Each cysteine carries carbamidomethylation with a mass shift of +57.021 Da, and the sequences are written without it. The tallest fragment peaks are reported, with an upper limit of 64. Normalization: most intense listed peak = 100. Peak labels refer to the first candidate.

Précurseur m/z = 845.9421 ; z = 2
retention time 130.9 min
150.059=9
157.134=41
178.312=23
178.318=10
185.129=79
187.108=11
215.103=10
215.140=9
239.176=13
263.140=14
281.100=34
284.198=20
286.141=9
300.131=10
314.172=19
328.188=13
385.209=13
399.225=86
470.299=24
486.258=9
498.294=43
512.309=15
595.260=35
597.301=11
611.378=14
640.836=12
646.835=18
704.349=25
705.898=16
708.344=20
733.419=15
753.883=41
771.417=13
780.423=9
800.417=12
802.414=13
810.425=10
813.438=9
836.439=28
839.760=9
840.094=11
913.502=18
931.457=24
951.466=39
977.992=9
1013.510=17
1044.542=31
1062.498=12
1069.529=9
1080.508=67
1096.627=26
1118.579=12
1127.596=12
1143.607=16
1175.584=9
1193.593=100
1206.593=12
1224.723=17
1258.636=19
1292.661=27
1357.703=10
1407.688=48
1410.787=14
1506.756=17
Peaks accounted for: 150.059: y1+ +M; 281.100: y2+ +M; 595.260: y5+ +KGE; 708.344: y6+ +L; 836.439: y7+ +K; 951.466: y8+ +D; 1080.508: y9+ +E; 1193.593: y10+ +I; 597.301: y10++; 1292.661: y11+ +V; 646.835: y11++; 1407.688: y12+ +D; 704.349: y12++; 1506.756: y13+ +V; 753.883: y13++; 810.425: y14++ +L; 185.129: b2+ +AL; 284.198: b3+ +V; 399.225: b4+ +D; 498.294: b5+ +V; 611.378: b6+ +I; 1096.627: b10+; 1224.723: b11+ +K; 1410.787: b13+ +GE; 705.898: b13++; 771.417: b14++ +M; 1062.498: y9-H2O+; 1175.584: y10-H2O+; 157.134: a2+; 470.299: a5+; 187.108: internal-VD-CO; 215.103: internal-VD; 314.172: internal-VDV; 328.188: internal-LVD; 486.258: internal-IEDK
Peptide candidates:
- ALVDVIEDKLKGEMM	uncertain
- ALVDVLEDKLKGEMM	uncertain

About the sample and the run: Source species: Homo sapiens. The study asks whether a non-polymerizing form of uromodulin that keeps the external hydrophobic patch (THP+EHP) exists in urine and serum. Uromodulin was immunoprecipitated from human urine (after removing polymerizing THP) or from serum and digested with trypsin or chymotrypsin to map its C terminus by LC-MS/MS with different fragmentation modes. Sample details: method: Orbitrap Fusion Lumos, chymotrypsin digest, EThcD. The protease here was chymotrypsin. The method of fragmentation was HCD.